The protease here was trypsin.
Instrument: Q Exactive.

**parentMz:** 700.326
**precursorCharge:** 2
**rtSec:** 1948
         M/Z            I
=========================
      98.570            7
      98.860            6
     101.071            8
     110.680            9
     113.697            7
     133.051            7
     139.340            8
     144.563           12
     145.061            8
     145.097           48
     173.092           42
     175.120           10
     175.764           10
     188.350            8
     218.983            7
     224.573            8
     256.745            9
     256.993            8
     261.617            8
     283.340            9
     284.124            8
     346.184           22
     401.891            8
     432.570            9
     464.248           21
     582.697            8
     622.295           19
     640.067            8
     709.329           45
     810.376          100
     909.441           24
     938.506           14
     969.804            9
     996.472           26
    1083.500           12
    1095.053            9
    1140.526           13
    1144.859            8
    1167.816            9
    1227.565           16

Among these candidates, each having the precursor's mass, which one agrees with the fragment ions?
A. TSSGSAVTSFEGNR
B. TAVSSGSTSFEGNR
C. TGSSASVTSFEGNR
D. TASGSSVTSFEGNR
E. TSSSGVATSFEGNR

Select D (TASGSSVTSFEGNR). Count the b and y ions that match: 6 for A, 7 for B, 7 for C, 11 for D and 5 for E.

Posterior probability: 99%
Marked peaks:
175.120: y1
346.184: y3
622.295: y5
709.329: y6
810.376: y7
909.441: y8
996.472: y9
1083.500: y10
1140.526: y11
1227.565: y12
173.092: b2
145.097: a2
145.061: SG internal